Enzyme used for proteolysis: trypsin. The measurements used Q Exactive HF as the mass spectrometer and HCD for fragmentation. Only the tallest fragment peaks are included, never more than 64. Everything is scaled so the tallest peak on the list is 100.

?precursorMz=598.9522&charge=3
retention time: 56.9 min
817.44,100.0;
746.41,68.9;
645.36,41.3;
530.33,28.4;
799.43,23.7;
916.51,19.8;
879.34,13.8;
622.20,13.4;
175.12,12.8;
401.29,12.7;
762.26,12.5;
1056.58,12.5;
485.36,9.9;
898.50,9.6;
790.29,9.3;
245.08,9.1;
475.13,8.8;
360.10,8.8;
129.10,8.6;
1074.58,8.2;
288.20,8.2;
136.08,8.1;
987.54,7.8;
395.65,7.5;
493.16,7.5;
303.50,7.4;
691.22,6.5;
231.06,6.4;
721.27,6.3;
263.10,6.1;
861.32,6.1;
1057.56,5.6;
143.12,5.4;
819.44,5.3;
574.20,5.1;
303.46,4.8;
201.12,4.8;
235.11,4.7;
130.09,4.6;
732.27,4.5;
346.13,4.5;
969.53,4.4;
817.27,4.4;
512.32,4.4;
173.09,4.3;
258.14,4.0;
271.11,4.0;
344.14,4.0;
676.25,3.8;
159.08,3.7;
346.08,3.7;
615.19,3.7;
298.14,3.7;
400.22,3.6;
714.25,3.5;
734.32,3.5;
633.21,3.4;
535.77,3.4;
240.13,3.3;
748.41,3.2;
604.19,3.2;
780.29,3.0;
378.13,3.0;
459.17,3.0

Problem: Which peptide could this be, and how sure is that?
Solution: FDDDEVSAVATDEILR [secure, 99%]

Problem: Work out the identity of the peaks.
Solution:
159.08  int SA
173.09  int AT
175.12  y1
231.06  int DD
235.11  a2
240.13  int VSA-18
245.08  int DE
258.14  int VSA
263.10  b2
288.20  y2
344.14  int DEV
346.13  int TDE
360.10  int DDE
378.13  b3
400.22  y7-18^2
401.29  y3
459.17  int DDEV
475.13  int DDDE
493.16  b4
512.32  y4-18
530.33  y4
604.19  b5-18
622.20  b5
645.36  y5
721.27  b6
746.41  y6
790.29  b7-18
799.43  y7-18
817.44  y7
861.32  b8-18
879.34  b8
898.50  y8-18
916.51  y8
969.53  y9-18
987.54  y9
1056.58  y10-18
1074.58  y10

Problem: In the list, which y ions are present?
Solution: y1, y2, y3, y4, y5, y6, y7, y8, y9 and y10.

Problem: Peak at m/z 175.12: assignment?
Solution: The signal at m/z 175.12 is annotated y1: the last residue (R), charge 1+.

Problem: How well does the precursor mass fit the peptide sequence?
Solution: The calculated m/z is 598.9513, so the error is +1.6 ppm.

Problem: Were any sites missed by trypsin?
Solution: No missed cleavages.